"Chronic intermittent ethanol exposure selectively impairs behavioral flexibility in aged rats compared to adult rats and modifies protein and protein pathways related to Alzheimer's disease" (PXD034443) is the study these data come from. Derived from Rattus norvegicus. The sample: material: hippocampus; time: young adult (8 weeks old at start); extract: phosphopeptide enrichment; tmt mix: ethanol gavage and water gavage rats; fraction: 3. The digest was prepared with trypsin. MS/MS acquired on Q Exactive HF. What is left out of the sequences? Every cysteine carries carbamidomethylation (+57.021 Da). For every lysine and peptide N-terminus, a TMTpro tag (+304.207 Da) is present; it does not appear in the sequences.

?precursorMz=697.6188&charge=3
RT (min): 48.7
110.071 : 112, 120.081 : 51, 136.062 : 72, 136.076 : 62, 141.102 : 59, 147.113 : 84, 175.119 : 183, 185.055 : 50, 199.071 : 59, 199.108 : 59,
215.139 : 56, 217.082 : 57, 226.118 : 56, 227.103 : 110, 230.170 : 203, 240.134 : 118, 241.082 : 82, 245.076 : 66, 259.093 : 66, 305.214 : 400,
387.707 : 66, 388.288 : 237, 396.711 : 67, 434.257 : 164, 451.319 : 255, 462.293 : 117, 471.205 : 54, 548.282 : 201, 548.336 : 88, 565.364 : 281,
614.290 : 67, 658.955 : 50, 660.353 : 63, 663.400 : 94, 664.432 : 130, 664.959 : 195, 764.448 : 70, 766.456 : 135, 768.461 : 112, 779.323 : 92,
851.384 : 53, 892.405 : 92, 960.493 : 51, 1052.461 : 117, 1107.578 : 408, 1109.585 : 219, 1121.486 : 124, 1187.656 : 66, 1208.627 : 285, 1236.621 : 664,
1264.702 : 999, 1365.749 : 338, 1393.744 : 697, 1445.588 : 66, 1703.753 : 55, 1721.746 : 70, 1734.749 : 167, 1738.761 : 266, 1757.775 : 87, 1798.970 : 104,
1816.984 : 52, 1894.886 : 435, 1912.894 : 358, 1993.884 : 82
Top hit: ERS[+79.9663]DS[+79.9663]GGSSSEPFER, 0.90
Mods: phosphorylation on S3 and phosphorylation on S5 | Chemical formula: C72[13C]7H126N22[15N]2O38P2 | Calculated mass: 2089.8316 Da | Precursor mass error: +1.4 ppm | Share of listed intensity explained: 17% | Measured neutral mass: 2089.835 Da | Order taken from the database: R2-S5, G6-S8, S9-E11, F13-E14
Fragment annotation: immonium F at 120.08, y1 at 175.12, y3^2+ at 226.12, cleaved tag at 305.21, b4-98^2+ at 387.71, b1 at 434.26, b5-98^2+ at 471.21, y4 at 548.28, prec-98^3+ at 664.96, y7 at 851.38, y10 at 1052.46, y11-98 at 1121.49, b11-98 at 1445.59